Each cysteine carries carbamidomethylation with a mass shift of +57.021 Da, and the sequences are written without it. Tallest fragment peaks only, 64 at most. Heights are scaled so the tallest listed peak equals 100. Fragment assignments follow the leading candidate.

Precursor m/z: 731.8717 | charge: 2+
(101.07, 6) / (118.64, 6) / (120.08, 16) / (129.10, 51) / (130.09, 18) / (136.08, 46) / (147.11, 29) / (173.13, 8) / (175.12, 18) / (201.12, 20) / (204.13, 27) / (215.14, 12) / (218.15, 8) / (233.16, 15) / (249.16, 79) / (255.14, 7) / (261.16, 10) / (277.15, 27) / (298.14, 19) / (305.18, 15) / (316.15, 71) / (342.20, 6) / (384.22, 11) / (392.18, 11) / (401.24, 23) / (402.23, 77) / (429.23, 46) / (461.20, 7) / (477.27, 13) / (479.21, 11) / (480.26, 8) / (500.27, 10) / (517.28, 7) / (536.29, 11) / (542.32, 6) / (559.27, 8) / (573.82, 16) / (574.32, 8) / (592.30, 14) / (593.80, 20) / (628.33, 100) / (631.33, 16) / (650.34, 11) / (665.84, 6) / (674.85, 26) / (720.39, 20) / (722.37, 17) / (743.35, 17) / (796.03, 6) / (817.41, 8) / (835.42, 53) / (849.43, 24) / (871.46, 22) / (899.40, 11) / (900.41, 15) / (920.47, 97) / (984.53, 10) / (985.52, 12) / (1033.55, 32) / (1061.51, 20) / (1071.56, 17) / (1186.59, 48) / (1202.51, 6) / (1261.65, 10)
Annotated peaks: 147.11: y1 +K, 204.13: y2 +G, 305.18: y3 +T, 402.23: y4 +P, 628.33: y6 +PE, 743.35: y7 +D, 984.53: y9 +LK, 1071.56: y10 +S, 536.29: y10 2+, 1186.59: y11 +D, 593.80: y11 2+, 650.34: y12 2+ +I, 277.15: b2 +YI, 392.18: b3 +D, 479.21: b4 +S, 592.30: b5 +L, 720.39: b6 +K, 835.42: b7 +D, 1061.51: b9 +PE, 129.10: y1-H2O, 130.09: y1-NH3, 384.22: y4-H2O, 461.20: b4-H2O, 817.41: b7-H2O, 249.16: a2, 173.13: internal SL-CO, 201.12: internal SL, 298.14: internal IDS-H2O, 316.15: internal IDS, 429.23: internal IDSL, 136.08: immonium Y
Candidates, best first:
* YIDSLKDPEPTGK [99%]
PTMs: none | Explained intensity: 65% | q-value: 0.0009 | Protein match: fructose-bisphosphatase (AXG93_2015s1180, A0A176W444) | Taxon: Marchantia polymorpha | Neutral mass: 1461.729 Da | Stretches of unproven order: P8-E9

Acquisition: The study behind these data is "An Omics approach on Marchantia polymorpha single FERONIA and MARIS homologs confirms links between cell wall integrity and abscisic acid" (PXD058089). Material from Marchantia polymorpha was analysed. The peptides come from proteins digested with trypsin. Fragmentation was carried out by HCD, with Q Exactive Plus as the instrument.